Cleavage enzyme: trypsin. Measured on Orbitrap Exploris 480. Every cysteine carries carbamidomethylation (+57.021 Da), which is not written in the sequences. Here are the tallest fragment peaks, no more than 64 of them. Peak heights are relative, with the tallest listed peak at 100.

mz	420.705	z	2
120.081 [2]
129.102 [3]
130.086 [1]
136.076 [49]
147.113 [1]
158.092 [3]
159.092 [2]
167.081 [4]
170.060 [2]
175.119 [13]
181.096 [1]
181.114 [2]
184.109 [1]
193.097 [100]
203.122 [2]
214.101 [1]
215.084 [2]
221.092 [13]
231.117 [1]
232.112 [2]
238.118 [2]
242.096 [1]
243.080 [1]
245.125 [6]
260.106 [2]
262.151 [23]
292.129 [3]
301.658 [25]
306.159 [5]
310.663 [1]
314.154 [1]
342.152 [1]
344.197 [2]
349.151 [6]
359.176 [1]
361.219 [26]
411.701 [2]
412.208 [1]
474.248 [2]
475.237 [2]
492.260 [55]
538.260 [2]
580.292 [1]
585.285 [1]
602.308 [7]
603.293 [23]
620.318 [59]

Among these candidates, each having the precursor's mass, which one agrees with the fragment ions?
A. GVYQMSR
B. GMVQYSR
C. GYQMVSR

The answer is C. b and y ions matched to peaks: 2 for A, 2 for B and 8 for C.

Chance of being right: 0.95
Identified fragments: 136.076 immonium Y, 158.092 y1-NH3, 175.119 y1, 193.097 a2, 203.122 int MV-CO, 221.092 b2, 231.117 int MV, 232.112 int QM-CO, 238.118 y4-NH3^2, 245.125 y2-NH3, 260.106 int QM, 262.151 y2, 292.129 int YQ, 301.658 y5-H2O^2, 310.663 y5^2, 344.197 y3-NH3, 349.151 b3, 359.176 int QMV, 361.219 y3, 411.701 prec-H2O^2, 474.248 y4-H2O, 475.237 y4-NH3, 492.260 y4, 602.308 y5-H2O, 603.293 y5-NH3, 620.318 y5